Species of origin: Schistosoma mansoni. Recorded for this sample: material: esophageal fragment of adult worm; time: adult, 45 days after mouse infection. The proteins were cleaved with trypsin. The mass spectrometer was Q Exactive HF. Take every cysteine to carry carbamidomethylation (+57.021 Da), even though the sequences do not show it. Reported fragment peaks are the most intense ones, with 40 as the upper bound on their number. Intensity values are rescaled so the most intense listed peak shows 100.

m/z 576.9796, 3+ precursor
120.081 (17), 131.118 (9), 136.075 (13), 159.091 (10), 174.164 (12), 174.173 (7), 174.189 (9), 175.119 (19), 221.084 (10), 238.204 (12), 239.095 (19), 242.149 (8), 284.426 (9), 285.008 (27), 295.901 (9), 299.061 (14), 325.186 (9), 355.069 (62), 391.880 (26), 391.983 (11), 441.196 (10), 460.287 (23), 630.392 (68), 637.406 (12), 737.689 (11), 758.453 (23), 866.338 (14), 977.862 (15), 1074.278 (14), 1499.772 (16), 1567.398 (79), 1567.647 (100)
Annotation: {"imm. W": 159.091, "y1": 175.119, "b2": 242.149, "b3-H2O": 325.186, "y4": 460.287, "y6": 630.392, "y7": 758.453}
Peptide: LQTAWEELQGLTALR
Confidence: strong
Lower-ranked matches: none
Formula: C77H125N21O24
Theoretical neutral mass: 1727.9206 Da
Share of listed intensity explained: 23%
Backbone bonds with an ion: 5 of 14
Stretches of unproven order: L1-Q2, T3-L8, G10-L11, T12-L14